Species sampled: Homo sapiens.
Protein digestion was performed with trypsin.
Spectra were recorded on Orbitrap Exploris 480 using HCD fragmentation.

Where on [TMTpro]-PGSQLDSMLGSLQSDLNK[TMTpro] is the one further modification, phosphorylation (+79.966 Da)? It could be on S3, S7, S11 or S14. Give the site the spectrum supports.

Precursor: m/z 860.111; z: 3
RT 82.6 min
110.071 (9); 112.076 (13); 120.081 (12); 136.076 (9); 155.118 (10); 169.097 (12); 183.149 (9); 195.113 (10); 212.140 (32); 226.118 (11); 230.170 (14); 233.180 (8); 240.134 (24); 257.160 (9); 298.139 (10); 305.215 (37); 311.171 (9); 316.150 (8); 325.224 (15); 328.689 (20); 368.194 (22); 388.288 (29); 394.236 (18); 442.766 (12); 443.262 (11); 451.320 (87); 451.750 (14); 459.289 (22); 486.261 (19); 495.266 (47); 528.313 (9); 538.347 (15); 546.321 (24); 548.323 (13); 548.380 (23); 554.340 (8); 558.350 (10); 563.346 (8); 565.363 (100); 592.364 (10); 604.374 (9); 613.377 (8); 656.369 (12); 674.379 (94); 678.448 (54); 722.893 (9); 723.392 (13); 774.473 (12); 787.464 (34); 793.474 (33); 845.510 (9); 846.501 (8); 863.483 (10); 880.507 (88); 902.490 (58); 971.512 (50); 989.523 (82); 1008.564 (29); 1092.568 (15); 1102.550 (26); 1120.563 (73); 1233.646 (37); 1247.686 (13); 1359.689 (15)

The site is S11, and the peptide is written [TMTpro]-PGSQLDSMLGS[Phospho]LQSDLNK[TMTpro]. y5 at 880.507 and y6 at 1008.564 can be explained by S11 but not by S14. The assignment to S11 agrees with b7 at 989.523, b8 at 1120.563 and b9 at 1233.646, while the assignment to S7 does not. Modification at S11 explains b4 at 674.379, b7 at 989.523 and b8 at 1120.563; modification at S3 does not.

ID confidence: 0.99
Fragment annotation:
| m/z | ion |
|---|---|
| 451.320 | y1 +K[TMTpro] |
| 565.363 | y2 +N |
| 678.448 | y3 +L |
| 793.474 | y4 +D |
| 880.507 | y5 +S |
| 1008.564 | y6 +Q |
| 459.289 | b2 +[TMTpro]-PG |
| 546.321 | b3 +S |
| 674.379 | b4 +Q |
| 787.464 | b5 +L |
| 902.490 | b6 +D |
| 989.523 | b7 +S |
| 1120.563 | b8 +M |
| 1233.646 | b9 +L |
| 863.483 | y5-NH3 |
| 1247.686 | y9-H3PO4 |
| 528.313 | b3-H2O |
| 656.369 | b4-H2O |
| 971.512 | b7-H2O |
| 1102.550 | b8-H2O |
| 1359.689 | b11-H3PO4 |
| 1092.568 | a8 |
| 298.139 | internal LDS-H2O |
| 316.150 | internal LDS |
| 305.215 | cleaved tag |